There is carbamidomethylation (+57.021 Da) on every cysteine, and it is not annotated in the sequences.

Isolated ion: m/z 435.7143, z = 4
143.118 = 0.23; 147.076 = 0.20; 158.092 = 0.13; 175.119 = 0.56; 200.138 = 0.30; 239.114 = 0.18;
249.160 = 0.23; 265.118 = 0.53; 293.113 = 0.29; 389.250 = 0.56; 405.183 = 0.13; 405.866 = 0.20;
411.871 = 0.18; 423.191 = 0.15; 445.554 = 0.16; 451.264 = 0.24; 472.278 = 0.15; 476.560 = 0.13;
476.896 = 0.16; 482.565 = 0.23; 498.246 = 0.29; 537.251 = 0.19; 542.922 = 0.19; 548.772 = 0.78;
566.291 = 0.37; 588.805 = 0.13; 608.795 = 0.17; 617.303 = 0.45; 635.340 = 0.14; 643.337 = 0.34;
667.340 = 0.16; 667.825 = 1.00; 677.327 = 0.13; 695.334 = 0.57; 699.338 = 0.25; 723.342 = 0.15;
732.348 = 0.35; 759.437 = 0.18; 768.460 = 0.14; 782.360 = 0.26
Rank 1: IYETHTGRDYDTLR (confidence 0.99)
Elemental formula: C75H114N22O26
Theoretical neutral mass: 1738.8275 Da
Matched intensity: 61%
Bonds covered: 10 of 13
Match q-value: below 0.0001
From protein: ATP-dependent Clp protease proteolytic subunit (clpP, Q6MH11)
Species: Bdellovibrio bacteriovorus
Residues whose order the peaks leave open: G7-R8, Y10-D11, T12-L13
Fragment ions:
ion	m/z
y1-NH3	158.09
y1	175.12
TH internal	239.11
a2	249.16
YE-CO internal	265.12
YE internal	293.11
y3	389.25
y10³⁺	411.87
y11³⁺	445.55
y8²⁺	498.25
b9²⁺	537.25
y13³⁺	542.92
y9²⁺	548.77
y10-NH3²⁺	608.80
y10²⁺	617.30
y5	667.34
y11²⁺	667.83
y12-H2O²⁺	723.34
y12²⁺	732.35
y6	782.36

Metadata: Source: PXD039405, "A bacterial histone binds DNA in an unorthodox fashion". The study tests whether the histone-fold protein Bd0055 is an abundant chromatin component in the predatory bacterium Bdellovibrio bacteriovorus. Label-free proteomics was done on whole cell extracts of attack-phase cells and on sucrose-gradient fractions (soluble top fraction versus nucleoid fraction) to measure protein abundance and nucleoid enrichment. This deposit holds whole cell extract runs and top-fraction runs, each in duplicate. Proteolysis: trypsin. Fragmentation type: HCD.